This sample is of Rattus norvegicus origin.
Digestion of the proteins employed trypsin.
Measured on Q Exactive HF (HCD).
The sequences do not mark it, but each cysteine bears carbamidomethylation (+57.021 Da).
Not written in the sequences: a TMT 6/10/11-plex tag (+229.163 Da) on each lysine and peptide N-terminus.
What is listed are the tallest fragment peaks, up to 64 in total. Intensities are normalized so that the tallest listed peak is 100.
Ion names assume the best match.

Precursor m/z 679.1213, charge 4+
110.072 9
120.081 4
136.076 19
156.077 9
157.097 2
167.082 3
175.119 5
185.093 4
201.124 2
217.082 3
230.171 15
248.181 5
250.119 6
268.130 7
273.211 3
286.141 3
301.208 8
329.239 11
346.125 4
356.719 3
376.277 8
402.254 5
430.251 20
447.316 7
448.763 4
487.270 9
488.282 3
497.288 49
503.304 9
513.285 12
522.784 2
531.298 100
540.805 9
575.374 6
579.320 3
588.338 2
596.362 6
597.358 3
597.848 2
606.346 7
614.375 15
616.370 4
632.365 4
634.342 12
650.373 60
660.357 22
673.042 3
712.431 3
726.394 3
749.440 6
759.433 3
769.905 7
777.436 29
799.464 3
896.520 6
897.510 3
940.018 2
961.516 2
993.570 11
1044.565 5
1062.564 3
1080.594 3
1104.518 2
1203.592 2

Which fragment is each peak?
mz,ion
376.277,y1 +K
447.316,y2 +A
575.374,y3 +Q
712.431,y4 +H
356.719,y4++
799.464,y5 +S
896.520,y6 +P
448.763,y6++
993.570,y7 +P
497.288,y7++
1080.594,y8 +S
540.805,y8++
726.394,y11++ +EEL
769.905,y12++ +S
329.239,b1 +V
614.375,b4 +PST
777.436,b5 +Y
961.516,b7 +PS
1062.564,b8 +T
488.282,y7-H2O++
588.338,y9-H2O++
596.362,b4-H2O
759.433,b5-H2O
1044.565,b8-H2O
749.440,a5
268.130,internal-PST-H2O
286.141,internal-PST
346.125,internal-SEE
110.072,imm H
136.076,imm Y
230.171,cleaved tag

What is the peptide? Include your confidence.
VPSTYPSTLSEELSPPSHQAK
Reliability: secure, 99%
Lower-ranked matches: n/a

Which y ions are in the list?
y1, y2, y3, y4, y5, y6, y7, y8, y11 and y12.

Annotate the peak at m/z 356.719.
The peak at m/z 356.719 is y4++: the last 4 residues (HQAK), charge 2+.

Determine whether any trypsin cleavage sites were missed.
No missed cleavages.